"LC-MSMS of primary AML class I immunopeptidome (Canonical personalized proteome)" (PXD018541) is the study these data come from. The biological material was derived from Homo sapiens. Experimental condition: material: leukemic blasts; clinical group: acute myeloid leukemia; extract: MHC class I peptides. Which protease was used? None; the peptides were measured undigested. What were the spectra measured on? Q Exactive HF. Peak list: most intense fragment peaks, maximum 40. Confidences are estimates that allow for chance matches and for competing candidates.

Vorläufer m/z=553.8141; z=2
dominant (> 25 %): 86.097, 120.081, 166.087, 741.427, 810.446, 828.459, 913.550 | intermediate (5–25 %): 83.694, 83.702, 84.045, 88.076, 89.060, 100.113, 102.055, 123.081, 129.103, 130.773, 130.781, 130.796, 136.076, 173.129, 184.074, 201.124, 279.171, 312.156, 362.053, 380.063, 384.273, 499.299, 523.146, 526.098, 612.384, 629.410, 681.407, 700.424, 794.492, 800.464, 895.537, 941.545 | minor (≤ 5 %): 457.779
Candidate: RVKDLESLF
Probability: 99%
PTMs: none; Chemical formula: C50H83N13O15; Monoisotopic mass: 1105.6132 Da; Backbone bonds with an ion: 6 of 8; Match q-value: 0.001; Protein match: Lamin-B2 (LMNB2, Q03252); Residues: 148-156; Neutral mass: 1105.614 Da
Fragment assignments: imm E-H2O 84.045, imm L/I 86.097, imm E 102.055, imm F 120.081, y(1) 166.087, SL-CO internal 173.129, SL internal 201.124, y(2) 279.171, b(3) 384.273, b(4) 499.299, b(5) 612.384, b(6) 741.427, a(7) 800.464, b(7)-H2O 810.446, b(7) 828.459, a(8) 913.550, b(8) 941.545